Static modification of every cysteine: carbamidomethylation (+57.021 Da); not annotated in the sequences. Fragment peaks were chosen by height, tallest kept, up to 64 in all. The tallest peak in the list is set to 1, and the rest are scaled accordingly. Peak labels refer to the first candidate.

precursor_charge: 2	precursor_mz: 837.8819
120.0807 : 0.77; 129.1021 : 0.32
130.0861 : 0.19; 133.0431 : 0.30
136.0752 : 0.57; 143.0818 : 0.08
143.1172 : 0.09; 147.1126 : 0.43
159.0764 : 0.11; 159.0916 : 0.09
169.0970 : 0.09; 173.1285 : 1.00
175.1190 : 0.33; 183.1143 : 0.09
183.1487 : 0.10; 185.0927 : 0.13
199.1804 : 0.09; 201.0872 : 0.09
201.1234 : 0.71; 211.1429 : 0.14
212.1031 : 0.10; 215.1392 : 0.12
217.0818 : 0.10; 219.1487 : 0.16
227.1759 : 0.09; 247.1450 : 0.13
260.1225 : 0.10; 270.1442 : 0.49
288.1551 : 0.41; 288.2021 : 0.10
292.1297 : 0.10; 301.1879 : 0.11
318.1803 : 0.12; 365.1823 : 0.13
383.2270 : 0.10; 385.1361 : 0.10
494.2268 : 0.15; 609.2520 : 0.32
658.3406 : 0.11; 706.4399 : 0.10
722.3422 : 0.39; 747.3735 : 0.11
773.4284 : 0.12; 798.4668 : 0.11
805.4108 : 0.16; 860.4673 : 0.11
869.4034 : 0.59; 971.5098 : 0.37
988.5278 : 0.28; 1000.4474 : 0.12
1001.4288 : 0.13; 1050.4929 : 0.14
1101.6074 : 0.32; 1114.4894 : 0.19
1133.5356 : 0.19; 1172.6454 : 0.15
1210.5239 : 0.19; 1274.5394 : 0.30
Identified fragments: 147.1126 y1 +K; 365.1823 y3 +M(ox)A; 494.2268 y4 +E; 609.2520 y5 +D; 722.3422 y6 +L; 869.4034 y7 +F; 1000.4474 y8 +M; 1114.4894 y9 +N; 201.1234 b2 +SL; 288.1551 b3 +S; 129.1021 y1-H2O; 130.0861 y1-NH3; 301.1879 y3-CH4SO; 658.3406 y6-CH4SO; 805.4108 y7-CH4SO; 1050.4929 y9-CH4SO; 1210.5239 y10-CH4SO; 183.1143 b2-H2O; 270.1442 b3-H2O; 383.2270 b4-H2O; 173.1285 a2; 120.0807 immonium F; 133.0431 immonium C(cam)
Best match: SLSLCNMFLDEM(ox)AK - 99%
PTMs: oxidation on M12
Formula: C70H115N17O24S3
Precursor error: +1.8 ppm
Matched intensity: 58%
Bond coverage: 10 of 13
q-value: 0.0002
Taxon: Mus musculus

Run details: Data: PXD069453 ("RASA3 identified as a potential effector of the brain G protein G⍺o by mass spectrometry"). organism=Mus musculus. Conditions of this sample: material: whole brain lysate immunoprecipitate; treatment: anti-Gαo IP, GDP; dose: 100 µM nucleotide; extract: gel plug in-gel tryptic digest. Enzymatic digestion was performed using trypsin. Source instrument: Q Exactive Plus.